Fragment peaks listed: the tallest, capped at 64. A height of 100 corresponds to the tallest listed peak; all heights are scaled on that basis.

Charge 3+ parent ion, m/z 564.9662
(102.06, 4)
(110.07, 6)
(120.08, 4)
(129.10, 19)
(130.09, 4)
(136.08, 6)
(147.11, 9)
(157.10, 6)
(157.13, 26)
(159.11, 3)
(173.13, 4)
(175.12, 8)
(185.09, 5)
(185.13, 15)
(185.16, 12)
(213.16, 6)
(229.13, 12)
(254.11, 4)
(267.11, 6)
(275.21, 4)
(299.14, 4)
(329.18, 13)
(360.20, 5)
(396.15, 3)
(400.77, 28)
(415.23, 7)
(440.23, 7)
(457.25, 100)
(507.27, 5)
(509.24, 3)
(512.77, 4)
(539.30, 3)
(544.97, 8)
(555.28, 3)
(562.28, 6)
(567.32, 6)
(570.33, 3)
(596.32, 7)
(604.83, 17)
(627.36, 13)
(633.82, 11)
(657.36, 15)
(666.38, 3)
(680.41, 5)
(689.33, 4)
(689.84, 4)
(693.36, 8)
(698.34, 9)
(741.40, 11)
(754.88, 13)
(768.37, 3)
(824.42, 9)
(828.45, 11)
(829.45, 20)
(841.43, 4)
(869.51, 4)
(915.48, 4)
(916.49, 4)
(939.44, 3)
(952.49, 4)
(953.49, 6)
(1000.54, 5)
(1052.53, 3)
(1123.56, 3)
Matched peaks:
175.12	y1 +R
360.20	y3 +AN
457.25	y4 +P
229.13	y4^2+
570.33	y5 +I
627.36	y6 +G
741.40	y7 +N
1000.54	y9 +MK
633.82	y11^2+ +HE
698.34	y12^2+ +E
754.88	y13^2+ +I
185.13	b2 +AL
693.36	b6
952.49	b8 +MK
1123.56	b10 +NG
562.28	b10^2+
440.23	y4-NH3
689.33	y12-H2O^2+
157.13	a2
267.11	internal EH
396.15	internal EHE
509.24	internal IEHE
102.06	imm(E)
110.07	imm(H)
689.84	y12-H2O^2+ M+1
Likeliest peptide: ALIEHEMKNGIPANR
Confidence: secure
Mods: none; Matched intensity: 50%; Backbone bonds with an ion: 10 of 14; Protein match: Acyl-protein thioesterase 2 (LYPLA2, O95372); Position in protein: 101-115; Species: Homo sapiens; Observed mass: 1691.877 Da; Residues the ladder does not order: A1-L2, H5-E6, M7-K8, A13-N14

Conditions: Sampled organism(s): Homo sapiens. Sample conditions: strain: HCC1143; material: cells; extract: HLA class I bound peptides (immunoprecipitation); method: Q Exactive. Fragmentation method: HCD.